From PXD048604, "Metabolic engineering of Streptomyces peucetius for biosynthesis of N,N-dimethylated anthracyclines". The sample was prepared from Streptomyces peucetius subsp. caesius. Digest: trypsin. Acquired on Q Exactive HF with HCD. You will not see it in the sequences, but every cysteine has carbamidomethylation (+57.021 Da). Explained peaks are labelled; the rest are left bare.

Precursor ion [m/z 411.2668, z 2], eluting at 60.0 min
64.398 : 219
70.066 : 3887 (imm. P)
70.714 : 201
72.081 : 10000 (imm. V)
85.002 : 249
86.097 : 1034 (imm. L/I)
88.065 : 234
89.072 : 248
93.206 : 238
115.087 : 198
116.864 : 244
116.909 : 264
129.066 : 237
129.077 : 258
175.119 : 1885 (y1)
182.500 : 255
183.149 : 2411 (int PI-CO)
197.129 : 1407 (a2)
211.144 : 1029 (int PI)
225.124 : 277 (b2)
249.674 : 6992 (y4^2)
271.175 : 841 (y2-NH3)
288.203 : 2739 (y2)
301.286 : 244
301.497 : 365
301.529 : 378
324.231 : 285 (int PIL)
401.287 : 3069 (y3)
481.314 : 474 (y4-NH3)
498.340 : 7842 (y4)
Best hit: (-17.03)-QIVPILR
Est. probability: 0.98
Modified residues: cyclisation to pyroglutamate on the N-terminus; Chemical formula: C39H68N10O9; Calculated monoisotopic mass: 820.5171 Da; Matched intensity: 92%